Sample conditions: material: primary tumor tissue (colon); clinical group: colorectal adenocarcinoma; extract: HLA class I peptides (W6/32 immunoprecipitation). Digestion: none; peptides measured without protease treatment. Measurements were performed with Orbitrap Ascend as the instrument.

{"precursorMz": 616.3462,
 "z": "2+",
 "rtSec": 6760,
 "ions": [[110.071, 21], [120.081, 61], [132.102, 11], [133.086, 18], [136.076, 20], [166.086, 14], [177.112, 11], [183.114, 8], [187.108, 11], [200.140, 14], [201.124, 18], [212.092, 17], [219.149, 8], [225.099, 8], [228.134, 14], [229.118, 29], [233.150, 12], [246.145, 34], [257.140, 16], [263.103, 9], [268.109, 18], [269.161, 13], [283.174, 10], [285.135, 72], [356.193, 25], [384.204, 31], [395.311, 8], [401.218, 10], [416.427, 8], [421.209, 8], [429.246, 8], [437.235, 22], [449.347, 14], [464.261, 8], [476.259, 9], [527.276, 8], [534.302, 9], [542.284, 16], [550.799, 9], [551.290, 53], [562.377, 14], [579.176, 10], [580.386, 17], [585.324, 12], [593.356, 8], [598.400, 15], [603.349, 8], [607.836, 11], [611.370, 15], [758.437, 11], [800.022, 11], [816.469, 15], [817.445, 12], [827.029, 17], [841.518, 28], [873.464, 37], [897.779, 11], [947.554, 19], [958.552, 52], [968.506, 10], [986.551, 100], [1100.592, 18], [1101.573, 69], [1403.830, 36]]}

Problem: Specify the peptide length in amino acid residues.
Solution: It has 10 residues.

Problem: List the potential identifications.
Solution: FHVKVFDINL - 99%

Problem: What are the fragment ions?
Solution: y1 (132.102), y2 (246.145), y8 (947.554), b2 (285.135), b3 (384.204), b5 (611.370), b6 (758.437), b7 (873.464), b7(2+) (437.235), b8 (986.551), b9 (1100.592), b9(2+) (550.799), y2-H2O (228.134), y2-NH3 (229.118), y9-NH3(2+) (534.302), b5-H2O (593.356), b9-NH3(2+) (542.284), a2 (257.140), a8 (958.552), precursor-NH3(2+) (607.836), internal-FD (263.103), immonium H (110.071), immonium F (120.081)

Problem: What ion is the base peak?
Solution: The peak at m/z 986.551 is assigned to b8, which represents the first 8 residues (FHVKVFDI), charge 1+.